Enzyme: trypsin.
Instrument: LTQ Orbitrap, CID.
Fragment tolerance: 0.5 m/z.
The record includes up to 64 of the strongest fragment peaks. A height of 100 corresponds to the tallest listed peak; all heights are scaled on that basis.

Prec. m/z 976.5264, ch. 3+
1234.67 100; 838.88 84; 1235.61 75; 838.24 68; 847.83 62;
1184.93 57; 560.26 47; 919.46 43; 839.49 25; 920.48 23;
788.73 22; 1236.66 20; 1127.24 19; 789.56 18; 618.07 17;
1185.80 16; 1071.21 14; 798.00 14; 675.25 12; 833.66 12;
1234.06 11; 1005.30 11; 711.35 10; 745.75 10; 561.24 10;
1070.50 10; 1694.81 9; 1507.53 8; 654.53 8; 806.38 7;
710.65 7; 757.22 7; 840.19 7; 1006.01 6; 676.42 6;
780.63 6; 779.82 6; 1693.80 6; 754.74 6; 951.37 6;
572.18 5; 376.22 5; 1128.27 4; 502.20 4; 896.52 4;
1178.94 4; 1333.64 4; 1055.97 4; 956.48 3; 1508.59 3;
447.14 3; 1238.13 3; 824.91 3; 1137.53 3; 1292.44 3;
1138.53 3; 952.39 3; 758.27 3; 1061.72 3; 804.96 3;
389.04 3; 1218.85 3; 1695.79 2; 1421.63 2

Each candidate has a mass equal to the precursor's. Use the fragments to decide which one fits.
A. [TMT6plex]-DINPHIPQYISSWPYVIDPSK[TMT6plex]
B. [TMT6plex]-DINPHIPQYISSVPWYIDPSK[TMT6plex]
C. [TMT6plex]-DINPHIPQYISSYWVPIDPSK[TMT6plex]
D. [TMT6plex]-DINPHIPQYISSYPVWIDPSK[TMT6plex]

Option B. Counting the matched b and y ions gives 22 for A, 27 for B, 22 for C and 22 for D.

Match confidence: 99%
Interpreted peaks: y1+ (376.22) | y3+ (560.26) | y3+ isotope (561.24) | b3+ (572.18) | y8++ (618.07) | b9++ (654.53) | y4+ (675.25) | y4+ isotope (676.42) | y10++ or b10++ (711.35) | b12++ (798.00) | b5+ (806.38) | b13-H2O++ or b13-NH3++ (838.88) | b13++ (847.83) | b6+ (919.46) | b6+ isotope (920.48) | y6+ (951.37) | y6+ isotope (952.39) | y14++ (956.48) | y15++ (1005.30) | b16++ (1070.50) | b17++ (1127.24) | y7+ (1137.53) | b18++ (1184.93) | y8+ (1234.67) | y20++ (1292.44) | y9+ (1333.64) | y11+ or b11+ (1507.53) | b13+ (1693.80)